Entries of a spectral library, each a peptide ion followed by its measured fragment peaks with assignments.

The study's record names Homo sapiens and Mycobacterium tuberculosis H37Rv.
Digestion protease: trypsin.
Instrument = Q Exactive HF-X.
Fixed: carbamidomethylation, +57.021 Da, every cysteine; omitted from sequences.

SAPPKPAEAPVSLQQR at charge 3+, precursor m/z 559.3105
101.071 : 59 imm Q
102.055 : 38 imm E
110.072 : 89
113.757 : 26
115.087 : 31
120.081 : 67
129.102 : 170
131.082 : 514 a2
133.061 : 46
136.076 : 134
141.102 : 97 int. AP-CO
147.113 : 56
159.076 : 212 b2
167.118 : 32
169.097 : 64 int. AP
169.134 : 309 int. PV-CO
173.129 : 117 int. SL-CO
175.119 : 167 y1
185.129 : 34
197.129 : 149 int. PV
201.124 : 79 int. SL
202.970 : 32
206.735 : 29
212.104 : 35
226.155 : 134 int. PK
235.144 : 94
240.098 : 31
256.129 : 37 b3
258.868 : 28
268.167 : 42 int. APV
284.160 : 44 int. PVS
298.141 : 51 int. PAE
301.669 : 39
303.178 : 97 y2
310.674 : 43
318.346 : 28
323.208 : 320 int. PPK
331.233 : 29
332.195 : 91
337.185 : 31
346.192 : 241
359.200 : 50
369.177 : 83 int. PAEA
380.723 : 37
394.719 : 319
405.236 : 39 y7-H2O++
414.210 : 44 y3-NH3
414.240 : 376 y7++
430.257 : 53
431.236 : 204 y3
437.753 : 38
441.216 : 31
444.256 : 120
484.142 : 40
505.276 : 51 y9-H2O++
514.152 : 45
543.327 : 55
544.319 : 188 y4
566.329 : 31
594.325 : 74 int. PKPAEA
598.324 : 79 y11++
617.658 : 42
620.341 : 177 int. PPKPAE
631.353 : 1000 y5
663.379 : 62
679.689 : 86
691.378 : 593
708.698 : 88
710.899 : 44 y13++
730.420 : 353 y6
734.417 : 38
756.337 : 45
759.426 : 351 y14++
759.928 : 399 y14++ 13C
778.413 : 46 b8
780.862 : 33
827.475 : 532 y7
849.446 : 219 b9
856.464 : 155
869.441 : 43
887.373 : 35
887.499 : 55
918.408 : 37
1114.185 : 36
1195.645 : 208 y11
1213.192 : 34
1619.150 : 33
Posterior probability: 99%

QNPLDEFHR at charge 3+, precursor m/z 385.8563
100.777 : 123
101.071 : 96 a1
102.055 : 114 imm E
102.092 : 192
106.620 : 74
110.072 : 343 imm H
120.081 : 436 imm F
129.102 : 708
129.443 : 92
130.065 : 151
136.076 : 197
142.961 : 88
145.097 : 190
147.113 : 161
156.077 : 237
156.593 : 105 y2++
158.092 : 102 y1-NH3
159.091 : 88
159.942 : 79
170.060 : 142
173.129 : 511
175.072 : 166
175.119 : 1000 y1
181.061 : 151
183.113 : 85
183.149 : 577
190.680 : 82
201.123 : 227
217.083 : 161
217.437 : 78
225.098 : 133 b2-H2O
226.119 : 100
229.155 : 274
230.128 : 79 y3++
240.639 : 102
244.165 : 135
251.150 : 572
252.651 : 82
255.145 : 131
261.157 : 142
285.169 : 103
285.643 : 108 y4-H2O++
305.156 : 152 y7+++
318.177 : 423
329.627 : 91
331.818 : 127
338.104 : 161
341.837 : 112
399.342 : 88
408.703 : 138 y6++
423.177 : 355
433.203 : 384
437.231 : 391
457.231 : 111 y7++
459.249 : 169 y3
463.780 : 139
472.287 : 146
500.282 : 261
505.297 : 123
508.266 : 472
534.253 : 486
542.293 : 148
550.262 : 93 b5-H2O
553.345 : 222
560.315 : 386
569.331 : 175
570.285 : 90 y4-H2O
599.352 : 177
673.399 : 191
703.315 : 366 y5
816.401 : 153 y6
869.102 : 87
899.588 : 88
Posterior probability: 99%

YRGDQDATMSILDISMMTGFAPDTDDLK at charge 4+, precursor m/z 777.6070
101.071 : 35 imm Q
102.055 : 124
103.055 : 44
104.053 : 266 imm M
110.072 : 96
120.081 : 1000 imm F
129.102 : 217 y1-H2O
130.086 : 57 y1-NH3
136.076 : 139 imm Y
147.113 : 112 y1
157.134 : 63
159.092 : 38
165.102 : 112
166.086 : 278
173.129 : 65 int. SI-CO
175.119 : 55
183.149 : 82
185.129 : 69
185.165 : 43
199.181 : 46
201.124 : 120 int. SI
205.099 : 39 int. GF
211.144 : 80
213.087 : 40 int. PD
215.139 : 35
219.080 : 43 int. MS
229.119 : 58 int. LD
233.096 : 37 int. TM
237.123 : 76
244.093 : 56 int. DQ
248.160 : 40
259.108 : 44
260.197 : 91 y2
276.134 : 120 int. GFA
282.181 : 36
298.139 : 53 int. DIS-H2O
302.117 : 46
306.145 : 41 int. TGF
316.150 : 41 int. DIS
342.202 : 62 int. ILD
357.177 : 51
361.187 : 50
375.224 : 40 y3
402.192 : 148 y7++
411.224 : 80
429.161 : 37 int. PDTD
429.234 : 49 int. SILD
445.193 : 51 b8-H2O++
454.199 : 38 b8++
492.220 : 38 b4
508.242 : 49
526.178 : 38
544.189 : 153 int. PDTDD
545.230 : 32
549.277 : 34
554.230 : 100 b10-H2O++
563.234 : 36 b10++
563.276 : 112
591.299 : 111 y5
610.770 : 35 b11-H2O++
619.819 : 88
637.286 : 71
657.273 : 32 int. PDTDDL
657.666 : 33
676.362 : 152
706.325 : 57 y6
724.888 : 52
735.306 : 149 b6
785.367 : 44 y7-H2O
803.379 : 627 y7
806.342 : 142 b7
824.886 : 32 b15-H2O++
874.417 : 229 y8
878.488 : 33
878.991 : 64
889.379 : 118 b8-H2O
907.391 : 158 b8
929.979 : 37
935.033 : 39
935.538 : 78
941.462 : 36
971.054 : 69
988.489 : 33
994.502 : 76
1021.486 : 78 y9
1027.575 : 68
1028.074 : 244
1038.429 : 61 b9
1078.505 : 167 y10
1083.596 : 43
1107.452 : 156 b10-H2O
1125.458 : 97 b10
1126.445 : 42
1176.074 : 43
1179.554 : 125 y11
1238.540 : 74 b11
1310.592 : 50 y12
1323.721 : 32
1351.717 : 196
1466.650 : 31 b13
Posterior probability: 99%